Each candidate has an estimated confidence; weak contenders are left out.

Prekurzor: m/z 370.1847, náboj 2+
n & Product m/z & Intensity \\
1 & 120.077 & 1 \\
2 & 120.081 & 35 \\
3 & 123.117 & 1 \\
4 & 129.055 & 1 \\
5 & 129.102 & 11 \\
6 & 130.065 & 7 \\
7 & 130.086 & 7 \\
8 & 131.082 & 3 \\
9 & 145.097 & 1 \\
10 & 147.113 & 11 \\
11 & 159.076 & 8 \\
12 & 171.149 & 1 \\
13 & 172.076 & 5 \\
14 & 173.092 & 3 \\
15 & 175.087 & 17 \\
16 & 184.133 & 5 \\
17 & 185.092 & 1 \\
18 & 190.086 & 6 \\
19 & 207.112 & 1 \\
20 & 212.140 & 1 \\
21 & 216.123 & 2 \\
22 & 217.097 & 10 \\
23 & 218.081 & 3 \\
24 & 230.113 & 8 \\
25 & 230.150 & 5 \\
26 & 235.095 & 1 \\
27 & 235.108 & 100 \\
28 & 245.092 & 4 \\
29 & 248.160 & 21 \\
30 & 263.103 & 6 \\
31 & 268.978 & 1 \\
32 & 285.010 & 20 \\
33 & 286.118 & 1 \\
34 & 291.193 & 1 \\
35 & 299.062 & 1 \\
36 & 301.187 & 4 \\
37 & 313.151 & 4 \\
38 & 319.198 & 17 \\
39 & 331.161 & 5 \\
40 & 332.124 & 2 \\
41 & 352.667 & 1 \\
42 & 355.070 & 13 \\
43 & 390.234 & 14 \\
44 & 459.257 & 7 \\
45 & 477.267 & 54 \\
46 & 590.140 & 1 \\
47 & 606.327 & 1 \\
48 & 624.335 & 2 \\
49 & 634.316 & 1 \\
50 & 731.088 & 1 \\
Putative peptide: DFSAATK
Confidence in the match: secure
PTMs: none; Chemical formula: C32H50N8O12; Cleavages seen: 6 of 6; Protein match: Phosphate-binding protein PstS (THSYN_30830, A0A2K8UII5); Protein positions: 49-55; Species: Candidatus Thiodictyon; Order not fixed by the main ion series: none
Fragment ions:
235.108: a2
477.267: y5
120.081: imm F
248.160: y2
319.198: y3
390.234: y4
129.102: y1-H2O
147.113: y1
159.076: SA internal
230.113: SAA internal
459.257: y5-H2O
130.086: y1-NH3
263.103: b2
331.161: SAAT internal
230.150: y2-H2O
245.092: b2-H2O
301.187: y3-H2O
131.082: SA-CO internal
173.092: AT internal
332.124: b3-H2O
624.335: y6
145.097: AT-CO internal
606.327: y6-H2O

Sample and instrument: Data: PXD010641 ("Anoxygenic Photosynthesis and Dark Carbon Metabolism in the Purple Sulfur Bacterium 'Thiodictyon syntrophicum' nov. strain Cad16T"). Sample species: Candidatus Thiodictyon syntrophicum str. Cad16. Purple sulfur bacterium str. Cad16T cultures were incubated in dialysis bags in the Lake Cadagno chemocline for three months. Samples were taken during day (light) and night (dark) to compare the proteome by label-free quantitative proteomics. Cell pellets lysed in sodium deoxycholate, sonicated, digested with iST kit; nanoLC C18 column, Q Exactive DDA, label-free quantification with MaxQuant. Sample conditions: strain: Cad16T; genome: GCA_002813775.1; material: cells from in situ dialysis bag culture; medium: autotrophic Pfennig's medium II; setting: Lake Cadagno chemocline, in situ. Digest: trypsin. Spectra were recorded on Q Exactive using HCD fragmentation.